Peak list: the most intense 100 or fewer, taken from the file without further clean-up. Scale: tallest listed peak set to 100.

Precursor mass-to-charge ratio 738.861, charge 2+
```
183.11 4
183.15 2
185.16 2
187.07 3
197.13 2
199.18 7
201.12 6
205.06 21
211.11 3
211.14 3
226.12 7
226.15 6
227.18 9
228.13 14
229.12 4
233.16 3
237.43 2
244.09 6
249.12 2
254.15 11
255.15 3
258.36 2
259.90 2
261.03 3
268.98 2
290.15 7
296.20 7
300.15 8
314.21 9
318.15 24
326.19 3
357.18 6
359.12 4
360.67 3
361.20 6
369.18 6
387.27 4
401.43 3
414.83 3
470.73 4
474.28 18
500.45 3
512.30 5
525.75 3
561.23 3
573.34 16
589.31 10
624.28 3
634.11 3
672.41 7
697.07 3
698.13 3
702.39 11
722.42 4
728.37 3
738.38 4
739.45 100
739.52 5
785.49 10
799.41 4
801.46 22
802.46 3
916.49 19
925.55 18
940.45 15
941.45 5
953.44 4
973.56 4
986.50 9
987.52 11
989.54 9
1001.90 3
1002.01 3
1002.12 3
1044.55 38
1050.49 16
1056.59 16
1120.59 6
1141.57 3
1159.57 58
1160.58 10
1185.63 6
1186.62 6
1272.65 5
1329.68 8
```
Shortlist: {"M(ox)GIDGADVIDLWR": 0.99}
Cleavages seen: 11 of 12 | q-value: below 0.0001 | Source protein: Predicted 3'-5' exonuclease PolB-like domain-containing protein (CT1692, Q8KBU0) | Location: 192-204 | Order not fixed by the main ion series: W12-R13
Labelled peaks: internal-AD at 187.07, internal-ID-CO at 201.12, b2+ at 205.06, internal-ID at 229.12, internal-DGA at 244.09, b3-CH4SO+ at 254.15, a3+ at 290.15, b3+ at 318.15, internal-DGAD at 359.12, y2+ at 361.20, b4-CH4SO+ at 369.18, y3+ at 474.28, b6+ at 561.23, y4+ at 589.31, y5+ at 702.39, y6+ at 801.46, y6+ M+1 at 802.46, y7+ at 916.49, y8+ at 987.52, y9+ at 1044.55, y10-H2O+ at 1141.57, y10+ at 1159.57, y10+ M+1 at 1160.58, y11+ at 1272.65, y12+ at 1329.68
Likely interfering peptide: LNEMGM(ox)LVGEIVR [z=2] - b2+ at 228.13, b3+ at 357.18, y3+ at 387.27, y5+ at 573.34, y6+ at 672.41, y7+ at 785.49, y9+ at 989.54, y10+ at 1120.59

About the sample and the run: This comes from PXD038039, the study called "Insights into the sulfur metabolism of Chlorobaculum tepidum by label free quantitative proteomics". Species sampled: Chlorobaculum tepidum TLS. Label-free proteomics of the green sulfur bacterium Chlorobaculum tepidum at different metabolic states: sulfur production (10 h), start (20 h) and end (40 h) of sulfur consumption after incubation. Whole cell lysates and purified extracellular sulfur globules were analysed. Enzyme used for proteolysis: trypsin. Fragmentation method: HCD.